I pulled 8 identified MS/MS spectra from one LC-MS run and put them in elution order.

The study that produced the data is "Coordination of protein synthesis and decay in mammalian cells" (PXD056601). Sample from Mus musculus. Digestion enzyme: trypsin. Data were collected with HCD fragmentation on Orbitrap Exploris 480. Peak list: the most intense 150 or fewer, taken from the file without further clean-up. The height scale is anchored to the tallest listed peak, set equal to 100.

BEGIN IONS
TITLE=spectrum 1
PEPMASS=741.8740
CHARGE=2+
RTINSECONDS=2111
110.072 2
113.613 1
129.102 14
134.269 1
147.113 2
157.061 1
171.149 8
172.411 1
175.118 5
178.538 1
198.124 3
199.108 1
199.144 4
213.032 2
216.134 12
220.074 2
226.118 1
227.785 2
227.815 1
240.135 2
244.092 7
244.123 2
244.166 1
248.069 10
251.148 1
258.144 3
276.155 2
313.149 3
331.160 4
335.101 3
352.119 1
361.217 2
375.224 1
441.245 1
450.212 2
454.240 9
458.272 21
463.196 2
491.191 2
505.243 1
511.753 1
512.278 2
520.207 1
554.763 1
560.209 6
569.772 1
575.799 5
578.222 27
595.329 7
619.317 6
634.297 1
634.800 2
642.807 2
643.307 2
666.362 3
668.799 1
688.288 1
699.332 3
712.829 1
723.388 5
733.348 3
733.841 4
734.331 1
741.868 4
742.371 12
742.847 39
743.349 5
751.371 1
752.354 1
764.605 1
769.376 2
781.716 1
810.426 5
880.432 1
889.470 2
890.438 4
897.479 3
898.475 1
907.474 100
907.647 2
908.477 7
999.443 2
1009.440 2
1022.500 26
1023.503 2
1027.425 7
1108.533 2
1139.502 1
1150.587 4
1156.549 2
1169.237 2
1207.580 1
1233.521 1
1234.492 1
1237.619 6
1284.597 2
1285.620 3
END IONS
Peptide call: VVEEEKQEHVEK
Estimated confidence: 90%
Modifications: none; Chemical formula: C63H103N17O24; Monoisotopic mass: 1481.7362 Da; Mass error: -1.8 ppm; Backbone bonds with an ion: 7 of 11; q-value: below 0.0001; Taxon: Mus musculus; Residues whose order the peaks leave open: Q7-E8
Peaks accounted for:
- 129.10: y1-H2O
- 171.15: a2
- 199.14: b2
- 258.14: y2-H2O
- 733.35: precursor-NH3^2+
- 897.48: y7
- 276.16: y2
- 642.81: y10^2+
- 512.28: y4
- 643.31: y10^2+ 13C
- 110.07: Imm-H
- 1284.60: y10
- 147.11: y1
- 769.38: y6
- 634.80: y10-NH3^2+ 13C
- 1108.53: b9
- 751.37: y6-H2O
- 634.30: y10-NH3^2+
- 1207.58: b10
- 375.22: y3
- 898.48: y7 13C
- 505.24: y8-NH3^2+
- 569.77: y9-NH3^2+
- 554.76: b9^2+
- 752.35: y6-NH3
Probable second peptide in the scan: SC[+57.0215]SKDPSGAHPSVR (2+, m/z 742.85): y1 175.12, b2 248.07, b3 335.10, y3 361.22, y4 458.27, b4 463.20, b5 578.22, y5 595.33, y7 723.39, y8 810.43, y9 907.47, y10 1022.50, b10 1027.43

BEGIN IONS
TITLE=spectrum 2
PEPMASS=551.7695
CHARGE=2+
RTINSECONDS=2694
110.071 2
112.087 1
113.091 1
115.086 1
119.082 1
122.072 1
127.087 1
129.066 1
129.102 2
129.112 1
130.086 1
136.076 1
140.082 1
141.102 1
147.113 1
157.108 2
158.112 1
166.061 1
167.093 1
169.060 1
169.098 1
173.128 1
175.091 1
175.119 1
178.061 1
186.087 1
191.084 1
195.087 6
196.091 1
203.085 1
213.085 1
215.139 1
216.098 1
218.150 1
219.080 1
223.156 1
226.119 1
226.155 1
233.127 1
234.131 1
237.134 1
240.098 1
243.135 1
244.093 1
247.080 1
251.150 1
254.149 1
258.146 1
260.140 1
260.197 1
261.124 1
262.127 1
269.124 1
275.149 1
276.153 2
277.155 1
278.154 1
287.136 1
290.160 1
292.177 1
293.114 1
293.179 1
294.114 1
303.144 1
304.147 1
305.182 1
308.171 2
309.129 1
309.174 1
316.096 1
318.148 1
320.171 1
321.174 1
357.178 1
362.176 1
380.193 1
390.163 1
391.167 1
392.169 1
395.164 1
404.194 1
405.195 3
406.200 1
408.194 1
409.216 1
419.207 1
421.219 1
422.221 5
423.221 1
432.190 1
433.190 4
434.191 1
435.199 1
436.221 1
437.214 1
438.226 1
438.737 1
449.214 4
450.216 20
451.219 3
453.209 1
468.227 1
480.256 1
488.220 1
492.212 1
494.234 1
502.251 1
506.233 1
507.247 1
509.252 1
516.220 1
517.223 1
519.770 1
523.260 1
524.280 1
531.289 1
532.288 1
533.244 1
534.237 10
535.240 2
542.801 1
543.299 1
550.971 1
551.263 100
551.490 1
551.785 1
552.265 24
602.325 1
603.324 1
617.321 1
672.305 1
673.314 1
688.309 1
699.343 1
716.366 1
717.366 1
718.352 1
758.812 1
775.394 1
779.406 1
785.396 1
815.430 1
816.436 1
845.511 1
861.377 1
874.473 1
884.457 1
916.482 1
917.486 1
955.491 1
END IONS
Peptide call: M[+15.9949]AVLHEQMK
Estimated confidence: 90%
Modifications: oxidation on M1; Chemical formula: C46H79N13O14S2; Monoisotopic mass: 1101.5311 Da; Mass error: -6.0 ppm; Backbone bonds with an ion: 4 of 8; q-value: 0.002; Taxon: Mus musculus; Residues whose order the peaks leave open: M1-A2, L4-Q7
Peaks accounted for:
- 129.10: y1-H2O
- 110.07: Imm-H
- 147.11: y1
- 130.09: y1-NH3
- 404.19: b7-H2O^2+
- 785.40: y6
- 219.08: b2
- 191.08: a2
- 318.15: b3
- 884.46: y7
- 261.12: y2-NH3
- 254.15: b3-CH4SO
- 519.77: precursor-CH4SO^2+
- 278.15: y2
- 260.14: y2-H2O

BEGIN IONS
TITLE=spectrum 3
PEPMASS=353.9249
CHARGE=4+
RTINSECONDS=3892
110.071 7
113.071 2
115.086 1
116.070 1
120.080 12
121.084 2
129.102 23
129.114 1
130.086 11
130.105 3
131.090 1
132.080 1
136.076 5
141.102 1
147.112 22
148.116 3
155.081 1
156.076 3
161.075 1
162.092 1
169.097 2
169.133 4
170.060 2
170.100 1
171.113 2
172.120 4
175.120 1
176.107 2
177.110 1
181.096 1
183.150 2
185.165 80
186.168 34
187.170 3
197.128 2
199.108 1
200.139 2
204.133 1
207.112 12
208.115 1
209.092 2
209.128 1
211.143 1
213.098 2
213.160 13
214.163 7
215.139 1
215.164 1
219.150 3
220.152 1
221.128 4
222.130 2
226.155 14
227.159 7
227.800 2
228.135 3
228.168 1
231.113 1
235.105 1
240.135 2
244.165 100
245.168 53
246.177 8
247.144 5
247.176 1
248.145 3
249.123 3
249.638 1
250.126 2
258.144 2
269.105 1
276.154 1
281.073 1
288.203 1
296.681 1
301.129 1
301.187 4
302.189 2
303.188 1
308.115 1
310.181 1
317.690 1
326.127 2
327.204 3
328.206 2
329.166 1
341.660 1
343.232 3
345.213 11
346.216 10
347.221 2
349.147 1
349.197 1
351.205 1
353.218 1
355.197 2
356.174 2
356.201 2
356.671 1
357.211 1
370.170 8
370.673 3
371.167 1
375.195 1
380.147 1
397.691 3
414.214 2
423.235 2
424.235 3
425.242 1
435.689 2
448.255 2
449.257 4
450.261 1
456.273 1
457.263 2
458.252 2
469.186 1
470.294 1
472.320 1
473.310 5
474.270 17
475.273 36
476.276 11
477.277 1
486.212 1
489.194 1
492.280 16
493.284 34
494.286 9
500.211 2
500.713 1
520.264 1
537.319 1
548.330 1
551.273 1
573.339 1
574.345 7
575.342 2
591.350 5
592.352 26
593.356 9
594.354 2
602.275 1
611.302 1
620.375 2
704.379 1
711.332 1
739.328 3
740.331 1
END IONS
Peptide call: GMHYLHMEAPVK
Estimated confidence: 90%
Modifications: none; Chemical formula: C63H97N17O16S2; Monoisotopic mass: 1411.6741 Da; Mass error: -2.5 ppm; Backbone bonds with an ion: 9 of 11; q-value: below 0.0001; Taxon: Mus musculus; Residues whose order the peaks leave open: G1-H3
Peaks accounted for:
- 129.10: y1-H2O
- 147.11: y1
- 130.09: y1-NH3
- 246.18: y2
- 370.17: b6^2+
- 110.07: Imm-H
- 136.08: Imm-Y
- 172.12: y3^2+
- 343.23: y3
- 397.69: y7-NH3^2+
- 148.12: y1 13C
- 739.33: b6
- 130.11: y1-H2O 13C
- 370.67: b6^2+ 13C
- 500.21: b8^2+
- 435.69: b7^2+
- 326.13: b3
- 161.08: a2
- 602.28: b5
- 489.19: b4
- 308.12: b3-H2O
- 740.33: b6 13C
- 329.17: y6-NH3^2+
- 500.71: b8^2+ 13C
- 131.09: y1-NH3 13C

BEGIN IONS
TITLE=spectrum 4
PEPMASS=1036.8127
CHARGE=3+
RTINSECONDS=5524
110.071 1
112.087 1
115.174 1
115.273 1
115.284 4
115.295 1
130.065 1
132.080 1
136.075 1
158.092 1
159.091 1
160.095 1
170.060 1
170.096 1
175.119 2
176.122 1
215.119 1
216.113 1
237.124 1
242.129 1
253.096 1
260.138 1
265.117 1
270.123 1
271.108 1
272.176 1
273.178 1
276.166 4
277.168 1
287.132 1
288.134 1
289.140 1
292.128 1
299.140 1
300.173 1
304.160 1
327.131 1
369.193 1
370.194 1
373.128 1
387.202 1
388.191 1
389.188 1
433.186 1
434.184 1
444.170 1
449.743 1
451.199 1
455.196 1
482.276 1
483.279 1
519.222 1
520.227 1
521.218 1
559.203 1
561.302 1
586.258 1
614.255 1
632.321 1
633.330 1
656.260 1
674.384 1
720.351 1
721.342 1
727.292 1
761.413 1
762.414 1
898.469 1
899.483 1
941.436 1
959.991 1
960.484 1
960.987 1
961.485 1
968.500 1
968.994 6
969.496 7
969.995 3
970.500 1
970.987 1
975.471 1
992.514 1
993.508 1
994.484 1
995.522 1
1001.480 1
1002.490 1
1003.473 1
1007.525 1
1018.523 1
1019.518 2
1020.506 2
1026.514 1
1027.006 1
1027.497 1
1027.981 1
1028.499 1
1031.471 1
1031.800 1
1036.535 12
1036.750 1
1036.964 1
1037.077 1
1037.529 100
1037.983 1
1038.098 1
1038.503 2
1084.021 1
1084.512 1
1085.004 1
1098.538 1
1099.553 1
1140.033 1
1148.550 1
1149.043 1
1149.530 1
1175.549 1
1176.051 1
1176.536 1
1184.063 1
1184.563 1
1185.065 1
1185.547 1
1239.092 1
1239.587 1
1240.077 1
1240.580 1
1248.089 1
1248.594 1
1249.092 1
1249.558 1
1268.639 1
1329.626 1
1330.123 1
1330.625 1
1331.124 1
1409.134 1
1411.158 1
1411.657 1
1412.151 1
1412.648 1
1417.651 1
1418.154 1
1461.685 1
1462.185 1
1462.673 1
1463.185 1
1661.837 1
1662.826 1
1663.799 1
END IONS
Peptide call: WTYYQAEDDPGREQTGLEAHSLGLDTR
Estimated confidence: 99%
Modifications: none; Chemical formula: C134H198N38O48; Monoisotopic mass: 3107.4221 Da; Mass error: -1.9 ppm; Backbone bonds with an ion: 17 of 26; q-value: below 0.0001; Taxon: Mus musculus; Residues whose order the peaks leave open: P10-T15, G16-L17, E18-A19, G23-D25
Peaks accounted for:
- 969.50: y18^2+ 13C
- 968.99: y18^2+
- 276.17: y2
- 970.00: y18^2+ 13C2
- 175.12: y1
- 159.09: Imm-W
- 1184.56: y22^2+ 13C
- 970.50: y18^2+ 13C3
- 136.08: Imm-Y
- 270.12: b2-H2O
- 433.19: b3-H2O
- 1411.66: y25^2+ 13C
- 1330.12: y24^2+ 13C
- 1185.07: y22^2+ 13C2
- 1184.06: y22^2+
- 288.13: b2
- 1330.63: y24^2+ 13C2
- 761.41: y7
- 1248.59: y23^2+ 13C
- 960.48: y18-NH3^2+
- 1412.15: y25^2+ 13C2
- 1329.63: y24^2+
- 1149.04: y21^2+ 13C
- 1249.09: y23^2+ 13C2
- 960.99: y18-NH3^2+ 13C
- 277.17: y2 13C
- 1026.51: y19^2+
- 1248.09: y23^2+
- 260.14: a2
- 898.47: y8
- 1239.59: y23-NH3^2+
- 176.12: y1 13C
- 1148.55: y21^2+
- 110.07: Imm-H
- 1411.16: y25^2+
- 451.20: b3
- 292.13: int(YQ)
- 1412.65: y25^2+ 13C3
- 1331.12: y24^2+ 13C3
- 1462.19: y26^2+ 13C
- 762.41: y7 13C
- 959.99: y18-H2O^2+
- 674.38: y6
- 561.30: y5
- 1084.02: y20^2+
- 455.20: int(YYQ)
- 1098.54: y10
- 961.49: y18-NH3^2+ 13C2
- 265.12: int(TY)
- 1239.09: y23-H2O^2+
- 237.12: int(TY-CO)
- 1461.69: y26^2+
- 444.17: int(QAED)
- 1268.64: y12
- 1175.55: y22-NH3^2+
- 112.09: Imm-R-NH3
- 449.74: y8^2+
- 160.10: Imm-W 13C
- 614.26: b4
- 158.09: y1-NH3
- 1140.03: y21-NH3^2+
- 289.14: b2 13C
- 1176.05: y22-NH3^2+ 13C
- 287.13: int(QTG)

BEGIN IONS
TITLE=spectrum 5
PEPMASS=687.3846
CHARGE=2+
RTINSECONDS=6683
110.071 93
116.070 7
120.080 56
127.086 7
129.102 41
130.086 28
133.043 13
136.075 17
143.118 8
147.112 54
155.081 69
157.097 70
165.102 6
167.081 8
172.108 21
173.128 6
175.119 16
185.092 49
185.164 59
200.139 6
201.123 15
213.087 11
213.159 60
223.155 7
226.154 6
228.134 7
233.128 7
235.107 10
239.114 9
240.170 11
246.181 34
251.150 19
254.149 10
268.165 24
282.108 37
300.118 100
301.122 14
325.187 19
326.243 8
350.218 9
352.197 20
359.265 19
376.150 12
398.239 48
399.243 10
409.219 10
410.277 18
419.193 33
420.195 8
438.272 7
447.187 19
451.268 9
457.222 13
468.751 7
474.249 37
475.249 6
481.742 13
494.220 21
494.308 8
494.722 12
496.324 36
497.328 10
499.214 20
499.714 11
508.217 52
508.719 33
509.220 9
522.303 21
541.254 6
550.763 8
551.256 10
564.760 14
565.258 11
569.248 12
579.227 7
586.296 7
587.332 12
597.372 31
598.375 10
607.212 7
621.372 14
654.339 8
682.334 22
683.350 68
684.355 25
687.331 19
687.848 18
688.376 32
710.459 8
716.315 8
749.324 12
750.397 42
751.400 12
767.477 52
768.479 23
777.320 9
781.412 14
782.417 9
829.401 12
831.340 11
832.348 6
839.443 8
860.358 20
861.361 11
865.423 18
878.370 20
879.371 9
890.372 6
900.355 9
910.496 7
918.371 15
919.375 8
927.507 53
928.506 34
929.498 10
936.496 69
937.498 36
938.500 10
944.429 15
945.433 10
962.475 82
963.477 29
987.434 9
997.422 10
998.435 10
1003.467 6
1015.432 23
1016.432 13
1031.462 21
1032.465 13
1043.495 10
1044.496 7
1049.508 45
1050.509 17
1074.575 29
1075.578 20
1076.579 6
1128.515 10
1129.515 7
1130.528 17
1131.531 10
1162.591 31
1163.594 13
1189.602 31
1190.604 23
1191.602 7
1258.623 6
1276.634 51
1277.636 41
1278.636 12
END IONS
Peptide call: GLPGLPGVPGMPGPK
Estimated confidence: 90%
Modifications: none; Chemical formula: C63H104N16O16S; Monoisotopic mass: 1372.7537 Da; Mass error: +0.7 ppm; Backbone bonds with an ion: 8 of 14; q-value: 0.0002; Taxon: Mus musculus; Residues whose order the peaks leave open: G1-P3, G7-V8, G10-M11, P12-P14
Peaks accounted for:
- 936.50: y10
- 683.35: y7
- 147.11: y1
- 398.24: y4
- 129.10: y1-H2O
- 937.50: y10 13C
- 130.09: y1-NH3
- 684.36: y7 13C
- 268.17: b3
- 325.19: b4
- 410.28: a5
- 240.17: a3
- 938.50: y10 13C2
- 399.24: y4 13C
- 143.12: a2
- 839.44: y9
- 586.30: y6
- 468.75: y10^2+
- 438.27: b5
- 226.15: y2-H2O

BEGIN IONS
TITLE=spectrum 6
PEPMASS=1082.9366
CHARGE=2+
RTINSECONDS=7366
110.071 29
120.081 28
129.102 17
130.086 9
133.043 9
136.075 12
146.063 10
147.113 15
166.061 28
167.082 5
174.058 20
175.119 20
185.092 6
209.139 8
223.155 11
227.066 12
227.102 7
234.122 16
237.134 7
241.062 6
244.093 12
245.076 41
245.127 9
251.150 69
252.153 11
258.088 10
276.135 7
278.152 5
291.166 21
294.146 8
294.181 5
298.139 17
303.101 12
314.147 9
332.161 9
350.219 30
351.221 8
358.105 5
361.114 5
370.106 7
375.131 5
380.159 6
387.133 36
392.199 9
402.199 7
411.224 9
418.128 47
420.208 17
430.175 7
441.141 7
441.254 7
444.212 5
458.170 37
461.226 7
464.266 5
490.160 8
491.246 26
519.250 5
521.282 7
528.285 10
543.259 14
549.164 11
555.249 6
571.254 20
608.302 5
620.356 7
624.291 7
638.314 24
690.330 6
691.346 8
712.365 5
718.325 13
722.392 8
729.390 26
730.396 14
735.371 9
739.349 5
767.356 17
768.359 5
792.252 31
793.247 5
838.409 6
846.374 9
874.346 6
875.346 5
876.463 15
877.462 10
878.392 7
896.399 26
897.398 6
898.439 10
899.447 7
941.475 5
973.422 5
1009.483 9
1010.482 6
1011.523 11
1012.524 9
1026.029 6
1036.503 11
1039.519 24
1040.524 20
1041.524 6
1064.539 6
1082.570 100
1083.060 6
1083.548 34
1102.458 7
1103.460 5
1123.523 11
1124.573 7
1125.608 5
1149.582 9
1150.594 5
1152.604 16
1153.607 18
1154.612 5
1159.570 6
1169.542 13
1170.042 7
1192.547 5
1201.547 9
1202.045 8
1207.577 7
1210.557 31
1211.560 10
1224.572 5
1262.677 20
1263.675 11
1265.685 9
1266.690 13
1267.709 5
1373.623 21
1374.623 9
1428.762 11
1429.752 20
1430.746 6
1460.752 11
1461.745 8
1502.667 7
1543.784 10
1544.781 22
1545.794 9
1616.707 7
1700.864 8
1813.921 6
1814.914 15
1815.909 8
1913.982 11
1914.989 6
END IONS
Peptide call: [+42.0106]-MEDMNEYSNIEEFAEGSK
Estimated confidence: 99%
Modifications: acetylation on the N-terminus; Chemical formula: C90H133N21O37S2; Monoisotopic mass: 2163.8613 Da; Mass error: -1.2 ppm; Backbone bonds with an ion: 16 of 17; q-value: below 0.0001; Taxon: Mus musculus; Residues whose order the peaks leave open: G16-S17
Peaks accounted for:
- 418.13: b3
- 792.25: b6
- 1210.56: y11
- 120.08: Imm-F
- 491.25: y5
- 896.40: y8
- 638.31: y6
- 1373.62: y12
- 291.17: y3
- 174.06: b1
- 767.36: y7
- 129.10: y1-H2O
- 420.21: y4
- 147.11: y1
- 303.10: b2
- 136.08: Imm-Y
- 1123.52: y10
- 549.16: b4
- 146.06: a1
- 1211.56: y11 13C
- 1009.48: y9
- 1374.62: y12 13C
- 130.09: y1-NH3
- 490.16: int(EDMN)
- 1502.67: y13
- 878.39: y8-H2O
- 402.20: y4-H2O
- 1616.71: y14
- 897.40: y8 13C
- 1192.55: y11-H2O
- 768.36: y7 13C
- 375.13: int(MNE)
- 444.21: int(SNIE)
Probable second peptide in the scan: C[+57.0215]HQYDGLVELATIC[+57.0215]ALC[+57.0215]NDSALDYNEAK (3+, m/z 1081.82): b7 874.35, b8 973.42, y9 1010.48, b9 1102.46

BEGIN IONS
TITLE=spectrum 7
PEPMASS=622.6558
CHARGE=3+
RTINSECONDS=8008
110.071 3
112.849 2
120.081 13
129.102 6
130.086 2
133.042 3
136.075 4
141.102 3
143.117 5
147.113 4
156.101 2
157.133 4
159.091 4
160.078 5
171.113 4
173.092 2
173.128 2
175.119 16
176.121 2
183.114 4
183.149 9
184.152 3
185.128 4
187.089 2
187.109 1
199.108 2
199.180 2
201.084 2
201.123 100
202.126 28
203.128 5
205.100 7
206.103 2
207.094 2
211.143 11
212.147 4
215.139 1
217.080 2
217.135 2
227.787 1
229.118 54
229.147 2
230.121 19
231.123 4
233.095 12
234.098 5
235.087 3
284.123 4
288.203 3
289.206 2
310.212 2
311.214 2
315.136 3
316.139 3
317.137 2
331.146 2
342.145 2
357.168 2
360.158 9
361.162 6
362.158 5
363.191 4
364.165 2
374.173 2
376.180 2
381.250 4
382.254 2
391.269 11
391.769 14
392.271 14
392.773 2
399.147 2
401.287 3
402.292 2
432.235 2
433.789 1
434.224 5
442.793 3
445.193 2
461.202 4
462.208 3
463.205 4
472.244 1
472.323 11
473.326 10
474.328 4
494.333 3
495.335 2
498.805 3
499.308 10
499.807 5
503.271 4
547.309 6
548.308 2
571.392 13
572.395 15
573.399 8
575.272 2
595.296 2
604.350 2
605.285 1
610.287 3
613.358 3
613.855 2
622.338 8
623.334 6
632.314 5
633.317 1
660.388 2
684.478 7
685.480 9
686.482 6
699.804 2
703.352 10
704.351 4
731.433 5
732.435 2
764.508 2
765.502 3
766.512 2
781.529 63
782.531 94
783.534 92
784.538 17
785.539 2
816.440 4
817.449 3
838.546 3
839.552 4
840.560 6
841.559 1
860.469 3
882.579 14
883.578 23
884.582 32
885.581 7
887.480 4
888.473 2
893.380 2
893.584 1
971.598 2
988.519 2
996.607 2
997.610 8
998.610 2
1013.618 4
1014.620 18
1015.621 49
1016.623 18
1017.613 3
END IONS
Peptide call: FSFIDPADIEAIIASEK
Estimated confidence: 90%
Modifications: none; Chemical formula: C86H132N18O28; Monoisotopic mass: 1864.9458 Da; Mass error: -0.1 ppm; Backbone bonds with an ion: 9 of 16; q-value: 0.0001; Taxon: Mus musculus; Residues whose order the peaks leave open: F1-S2, F3-D5, P6-I9, S15-E16
Peaks accounted for:
- 120.08: Imm-F
- 129.10: y1-H2O
- 547.31: y5
- 731.43: y7
- 434.22: y4
- 816.44: y15^2+
- 147.11: y1
- 363.19: y3
- 860.47: y8
- 610.29: b5
- 660.39: y6
- 173.09: y3-H2O^2+
- 364.17: b3-H2O
- 130.09: y1-NH3
- 732.44: y7 13C
- 548.31: y5 13C
Probable second peptide in the scan: AVC[+57.0215]MLSNTTAIAEAWAR (3+, m/z 622.31): b2 171.11, y1 175.12, b3 331.15, y3 432.24, y4 503.27, b5 575.27, y5 632.31, y6 703.35, y9 988.52

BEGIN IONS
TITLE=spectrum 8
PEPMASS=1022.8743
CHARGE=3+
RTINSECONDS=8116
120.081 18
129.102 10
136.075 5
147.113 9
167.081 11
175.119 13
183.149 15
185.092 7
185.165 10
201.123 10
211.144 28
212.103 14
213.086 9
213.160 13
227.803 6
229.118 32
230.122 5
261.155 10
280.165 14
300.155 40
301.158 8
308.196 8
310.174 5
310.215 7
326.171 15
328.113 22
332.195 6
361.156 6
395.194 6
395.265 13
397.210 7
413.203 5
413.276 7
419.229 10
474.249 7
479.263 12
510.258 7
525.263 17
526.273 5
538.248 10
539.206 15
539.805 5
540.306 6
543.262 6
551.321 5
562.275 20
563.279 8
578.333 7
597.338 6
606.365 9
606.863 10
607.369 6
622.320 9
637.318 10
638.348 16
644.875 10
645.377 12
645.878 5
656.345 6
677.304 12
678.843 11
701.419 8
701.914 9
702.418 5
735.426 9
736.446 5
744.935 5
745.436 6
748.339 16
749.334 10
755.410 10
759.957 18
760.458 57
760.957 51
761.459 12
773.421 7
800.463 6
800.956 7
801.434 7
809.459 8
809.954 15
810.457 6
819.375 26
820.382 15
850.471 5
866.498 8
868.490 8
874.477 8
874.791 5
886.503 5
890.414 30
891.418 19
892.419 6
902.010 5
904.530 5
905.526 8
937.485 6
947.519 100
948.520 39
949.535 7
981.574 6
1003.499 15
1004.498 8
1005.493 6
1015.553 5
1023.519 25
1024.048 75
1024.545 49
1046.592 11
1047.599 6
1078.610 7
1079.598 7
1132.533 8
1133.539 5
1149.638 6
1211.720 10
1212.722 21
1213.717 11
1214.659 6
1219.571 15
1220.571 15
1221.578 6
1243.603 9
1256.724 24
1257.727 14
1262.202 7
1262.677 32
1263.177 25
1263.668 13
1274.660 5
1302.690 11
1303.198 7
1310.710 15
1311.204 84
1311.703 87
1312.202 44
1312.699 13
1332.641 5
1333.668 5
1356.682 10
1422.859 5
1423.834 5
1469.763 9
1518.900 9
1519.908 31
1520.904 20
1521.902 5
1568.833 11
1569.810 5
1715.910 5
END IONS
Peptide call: LDAFPPELFRPGALPLLSELAAADNC[+57.0215]LR
Estimated confidence: 90%
Modifications: carbamidomethylation on C26; Chemical formula: C139H220N36O40S; Monoisotopic mass: 3065.6008 Da; Mass error: +0.1 ppm; Backbone bonds with an ion: 11 of 27; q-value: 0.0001; Taxon: Mus musculus; Residues whose order the peaks leave open: L1-D2, F4-L17, N25-L27
Peaks accounted for:
- 300.16: b3
- 229.12: b2
- 890.41: y8
- 819.38: y7
- 562.28: y4
- 891.42: y8 13C
- 120.08: Imm-F
- 748.34: y6
- 1219.57: y11
- 1003.50: y9
- 820.38: y7 13C
- 1220.57: y11 13C
- 175.12: y1
- 677.30: y5
- 201.12: a2
- 1132.53: y10
- 301.16: b3 13C
- 563.28: y4 13C
- 1004.50: y9 13C
- 1221.58: y11 13C2
- 892.42: y8 13C2
- 1005.49: y9 13C2
- 1133.54: y10 13C
- 230.12: b2 13C